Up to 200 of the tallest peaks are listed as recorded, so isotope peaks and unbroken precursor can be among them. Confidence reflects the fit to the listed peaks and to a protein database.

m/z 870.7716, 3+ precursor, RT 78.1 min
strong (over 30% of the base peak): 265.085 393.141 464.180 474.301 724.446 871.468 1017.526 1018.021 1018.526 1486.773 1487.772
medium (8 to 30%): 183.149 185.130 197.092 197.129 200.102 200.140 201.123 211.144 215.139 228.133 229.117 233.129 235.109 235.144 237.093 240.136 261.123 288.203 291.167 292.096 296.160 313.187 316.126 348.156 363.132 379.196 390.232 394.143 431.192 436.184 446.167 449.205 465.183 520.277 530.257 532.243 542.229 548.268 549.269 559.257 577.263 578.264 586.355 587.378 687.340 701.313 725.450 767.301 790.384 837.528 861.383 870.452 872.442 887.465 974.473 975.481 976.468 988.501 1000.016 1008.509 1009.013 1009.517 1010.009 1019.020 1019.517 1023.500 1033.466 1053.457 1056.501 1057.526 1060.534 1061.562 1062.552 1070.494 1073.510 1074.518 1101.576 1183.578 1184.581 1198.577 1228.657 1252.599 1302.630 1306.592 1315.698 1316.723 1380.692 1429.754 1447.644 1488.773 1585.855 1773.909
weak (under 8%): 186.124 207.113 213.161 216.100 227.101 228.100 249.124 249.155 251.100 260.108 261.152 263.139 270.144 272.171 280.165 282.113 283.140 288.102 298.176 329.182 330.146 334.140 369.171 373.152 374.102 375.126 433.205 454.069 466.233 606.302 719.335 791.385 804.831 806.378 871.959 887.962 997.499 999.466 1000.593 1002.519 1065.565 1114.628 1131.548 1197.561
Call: TM[+31.9898]QALPYSTVGNSNNYLHLSVLR
Reliability: 0.85
Next best: nothing close
Theoretical neutral mass: 2609.2908 Da; Mass error: +0.8 ppm; Share of listed intensity explained: 48%; Bond coverage: 16 of 22; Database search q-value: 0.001; Protein's organism: Homo sapiens; Measured neutral mass: 2609.293 Da
Ions assigned: a2 237.093; b2 265.085; y2 288.203; int. QAL 313.187; int. NSN 316.126; int. PYS-H2O 330.146; int. PYS 348.156; int. M[+31.9898]QA 363.132; b3-H2O 375.126; b3 393.141; b3 M+1 394.143; a4 436.184; b4-H2O 446.167; int. PYST 449.205; b4 464.180; b4 M+1 465.183; y4 474.301; int. PYSTV 548.268; a5 549.269; b5-H2O 559.257; b5 577.263; b5 M+1 578.264; y5 587.378; y6 724.446; y6 M+1 725.450; y7 837.528; y16++ 887.465; y16++ M+1 887.962; y8 1000.593; y18-H2O++ 1008.509; y18-H2O++ M+1 1009.013; y18-H2O++ M+2 1009.517; y18++ 1017.526; y18++ M+1 1018.021; y18++ M+2 1018.526; y18++ M+3 1019.020; y19-NH3++ 1065.565; y9 1114.628; y11 1315.698; y12 1429.754; y13 1486.773; y13 M+1 1487.772; y13 M+2 1488.773; y14 1585.855; y16 1773.909

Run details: Species: Homo sapiens. The sample: material: wound fluid; clinical group: fingertip amputation wound; treatment: silicone finger cap. Digested with trypsin. Analysis was carried out on Q Exactive HF.